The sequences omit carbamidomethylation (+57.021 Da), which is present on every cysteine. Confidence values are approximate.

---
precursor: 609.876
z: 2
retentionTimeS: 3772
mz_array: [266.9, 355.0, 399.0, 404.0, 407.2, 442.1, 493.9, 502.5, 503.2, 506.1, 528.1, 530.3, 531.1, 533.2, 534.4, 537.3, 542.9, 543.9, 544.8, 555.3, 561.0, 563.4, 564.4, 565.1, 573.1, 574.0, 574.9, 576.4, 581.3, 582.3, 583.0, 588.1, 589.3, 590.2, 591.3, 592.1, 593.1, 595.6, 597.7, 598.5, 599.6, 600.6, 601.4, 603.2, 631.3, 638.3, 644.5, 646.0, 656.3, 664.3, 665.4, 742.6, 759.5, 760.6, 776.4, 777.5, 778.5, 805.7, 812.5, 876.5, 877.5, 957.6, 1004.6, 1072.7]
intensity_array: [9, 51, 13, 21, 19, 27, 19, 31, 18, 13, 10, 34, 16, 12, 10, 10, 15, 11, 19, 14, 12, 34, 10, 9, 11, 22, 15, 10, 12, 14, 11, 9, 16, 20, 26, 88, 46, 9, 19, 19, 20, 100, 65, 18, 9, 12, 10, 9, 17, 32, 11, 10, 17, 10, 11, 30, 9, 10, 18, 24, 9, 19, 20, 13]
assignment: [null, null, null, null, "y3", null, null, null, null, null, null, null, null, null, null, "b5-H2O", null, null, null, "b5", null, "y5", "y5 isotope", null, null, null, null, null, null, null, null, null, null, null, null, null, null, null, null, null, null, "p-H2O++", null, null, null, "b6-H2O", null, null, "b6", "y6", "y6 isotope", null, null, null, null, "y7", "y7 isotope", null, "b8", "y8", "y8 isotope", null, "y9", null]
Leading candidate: LTQVLTGVFLK
Confidence: secure
Next best: nothing close
PTMs: none
Molecular formula: C58H99N13O15
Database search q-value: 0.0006
Measured neutral mass: 1217.737 Da

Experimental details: The proteins underwent trypsin digestion. The peptide ions were fragmented by CID. Fragment m/z values are accurate only to about 0.5.